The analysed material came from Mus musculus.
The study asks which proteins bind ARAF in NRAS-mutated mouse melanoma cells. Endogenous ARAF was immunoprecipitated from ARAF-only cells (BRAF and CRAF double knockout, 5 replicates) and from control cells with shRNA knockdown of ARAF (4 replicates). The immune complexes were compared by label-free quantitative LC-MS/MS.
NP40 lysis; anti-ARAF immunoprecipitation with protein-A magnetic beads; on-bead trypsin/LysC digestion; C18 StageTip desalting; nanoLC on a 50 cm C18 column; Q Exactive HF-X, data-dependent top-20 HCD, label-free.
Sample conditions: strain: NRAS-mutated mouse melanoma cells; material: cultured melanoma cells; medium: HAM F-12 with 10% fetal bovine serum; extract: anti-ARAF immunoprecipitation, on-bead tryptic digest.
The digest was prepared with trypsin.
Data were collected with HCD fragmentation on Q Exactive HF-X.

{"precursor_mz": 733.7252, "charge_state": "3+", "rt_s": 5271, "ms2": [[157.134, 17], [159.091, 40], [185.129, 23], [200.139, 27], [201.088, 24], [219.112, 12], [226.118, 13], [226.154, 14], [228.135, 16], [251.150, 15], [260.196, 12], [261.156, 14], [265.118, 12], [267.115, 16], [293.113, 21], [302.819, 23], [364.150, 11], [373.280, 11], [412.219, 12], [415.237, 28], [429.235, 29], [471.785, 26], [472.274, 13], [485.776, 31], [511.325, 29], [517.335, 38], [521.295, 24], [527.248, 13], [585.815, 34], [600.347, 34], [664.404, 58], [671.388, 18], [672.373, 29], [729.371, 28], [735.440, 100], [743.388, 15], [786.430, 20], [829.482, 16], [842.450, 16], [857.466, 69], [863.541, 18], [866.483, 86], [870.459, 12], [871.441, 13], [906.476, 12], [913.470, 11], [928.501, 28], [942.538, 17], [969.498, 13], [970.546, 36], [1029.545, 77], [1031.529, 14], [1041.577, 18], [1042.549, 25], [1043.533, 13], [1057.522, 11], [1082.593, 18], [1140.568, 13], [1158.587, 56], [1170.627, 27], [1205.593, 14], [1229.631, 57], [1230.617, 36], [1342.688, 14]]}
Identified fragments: 260.196 y2 +LK, 373.280 y3 +L, 517.335 y5 +GS, 664.404 y6 +F, 735.440 y7 +A, 866.483 y8 +M, 1029.545 y9 +Y, 1158.587 y10 +E, 1229.631 y11 +A, 600.347 b5, 786.430 b6 +W, 857.466 b7 +A, 429.235 b7^2, 970.546 b8 +L, 485.776 b8^2, 1041.577 b9 +A, 521.295 b9^2, 1170.627 b10 +E, 585.815 b10^2, 1140.568 y10-H2O, 157.134 internal AL-CO, 185.129 internal AL, 201.088 internal AE, 219.112 internal AF, 265.118 internal EY-CO, 293.113 internal EY, 364.150 internal AEY, 159.091 imm(W)
Suggested sequence: KRTVDWALAEYMAFGSLLK, confident
PTMs: none
Elemental formula: C102H159N25O27S
Share of listed intensity explained: 60%
Protein's organism: Mus musculus
Neutral mass: 2198.154 Da
Stretches of unproven order: K1-D5, G15-S16, L18-K19